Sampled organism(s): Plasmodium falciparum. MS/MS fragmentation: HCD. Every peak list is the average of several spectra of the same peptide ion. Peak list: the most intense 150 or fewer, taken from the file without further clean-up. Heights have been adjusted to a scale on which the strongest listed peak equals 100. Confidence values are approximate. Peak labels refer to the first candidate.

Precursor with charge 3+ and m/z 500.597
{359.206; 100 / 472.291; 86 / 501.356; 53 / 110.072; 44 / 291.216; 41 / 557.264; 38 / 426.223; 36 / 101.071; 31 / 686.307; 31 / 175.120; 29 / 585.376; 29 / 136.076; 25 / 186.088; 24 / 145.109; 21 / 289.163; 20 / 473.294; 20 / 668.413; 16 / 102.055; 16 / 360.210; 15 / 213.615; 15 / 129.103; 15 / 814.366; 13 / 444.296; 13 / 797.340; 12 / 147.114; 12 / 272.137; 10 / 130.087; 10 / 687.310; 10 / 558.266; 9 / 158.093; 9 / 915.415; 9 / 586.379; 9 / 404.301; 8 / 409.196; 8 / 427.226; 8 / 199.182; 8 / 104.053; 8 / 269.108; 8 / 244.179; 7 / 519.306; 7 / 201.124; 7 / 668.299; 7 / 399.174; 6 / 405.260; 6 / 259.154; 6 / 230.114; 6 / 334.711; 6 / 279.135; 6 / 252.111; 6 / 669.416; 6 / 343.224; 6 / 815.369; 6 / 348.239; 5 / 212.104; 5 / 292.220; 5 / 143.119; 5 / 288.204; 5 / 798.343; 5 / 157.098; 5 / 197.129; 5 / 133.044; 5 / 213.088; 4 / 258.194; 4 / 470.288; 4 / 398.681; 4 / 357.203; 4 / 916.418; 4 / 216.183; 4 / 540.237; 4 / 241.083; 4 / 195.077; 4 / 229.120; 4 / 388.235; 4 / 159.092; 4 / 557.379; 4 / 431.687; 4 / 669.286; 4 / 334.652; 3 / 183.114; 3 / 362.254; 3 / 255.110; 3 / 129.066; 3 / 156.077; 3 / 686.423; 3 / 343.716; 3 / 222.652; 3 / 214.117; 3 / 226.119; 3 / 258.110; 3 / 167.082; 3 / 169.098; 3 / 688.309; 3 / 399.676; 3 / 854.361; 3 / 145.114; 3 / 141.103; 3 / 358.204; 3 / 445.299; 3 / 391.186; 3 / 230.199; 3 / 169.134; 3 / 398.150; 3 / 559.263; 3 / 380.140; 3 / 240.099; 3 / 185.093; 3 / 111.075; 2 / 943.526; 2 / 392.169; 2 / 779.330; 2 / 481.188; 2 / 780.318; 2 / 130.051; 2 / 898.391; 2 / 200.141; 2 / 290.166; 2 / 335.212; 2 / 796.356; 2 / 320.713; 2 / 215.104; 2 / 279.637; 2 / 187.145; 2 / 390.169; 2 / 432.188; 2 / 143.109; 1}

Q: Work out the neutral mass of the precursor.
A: 1498.769 Da, where the mass equals 3 times (m/z − 1.00728).

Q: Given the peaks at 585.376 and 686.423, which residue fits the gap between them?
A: For a gap of 101.047, the match is threonine (T), with residue mass 101.048.

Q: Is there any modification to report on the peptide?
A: Reportable modification: yes; an iTRAQ 4-plex tag on the N-terminus.

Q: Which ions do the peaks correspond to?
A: 175.120: y1 +R; 289.163: y2 +N; 426.223: y3 +H; 213.615: y3^2; 557.264: y4 +M; 279.135: y4^2; 686.307: y5 +E; 814.366: y6 +Q; 915.415: y7 +T; 244.179: b1 +(itraq4)-V; 359.206: b2 +D; 472.291: b3 +I; 585.376: b4 +L; 686.423: b5 +T; 943.526: b7 +QE; 158.093: y1-NH3; 272.137: y2-NH3; 409.196: y3-NH3; 540.237: y4-NH3; 668.299: y5-H2O; 669.286: y5-NH3; 334.652: y5-H2O^2; 796.356: y6-H2O; 797.340: y6-NH3; 398.681: y6-H2O^2; 399.174: y6-NH3^2; 898.391: y7-NH3; 668.413: b5-H2O; 216.183: a1; 444.296: a3; 557.379: a4; 201.124: internal DI-CO; 212.104: internal TQ-H2O; 229.120: internal DI; 230.114: internal TQ; 240.099: internal QE-H2O; 252.111: internal HN; 258.110: internal QE; 269.108: internal MH; 380.140: internal EMH-H2O; 398.150: internal EMH; 101.071: immonium Q; 102.055: immonium E; 104.053: immonium M; 110.072: immonium H; 145.109: intact tag; 111.075: immonium H M+1; 214.117: y3^2 M+1; 279.637: y4^2 M+1; 290.166: y2 M+1; 360.210: b2 M+1; 399.676: y6-NH3^2 M+1; 427.226: y3 M+1; 445.299: a3 M+1; 473.294: b3 M+1; 558.266: y4 M+1; 559.263: y4 M+2; 586.379: b4 M+1; 669.416: b5-H2O M+1; 687.310: y5 M+1; 688.309: y5 M+2; 798.343: y6-NH3 M+1; 815.369: y6 M+1; 916.418: y7 M+1

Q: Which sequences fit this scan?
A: (itraq4)-VDILTQEMHNR - 99%

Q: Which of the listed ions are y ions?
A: y1, y2, y3, y4, y5, y6 and y7.

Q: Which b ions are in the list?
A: b1, b2, b3, b4, b5 and b7.

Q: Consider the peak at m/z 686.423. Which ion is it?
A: Peak m/z 686.423 -> b5: the first 5 residues (VDILT), charge 1+.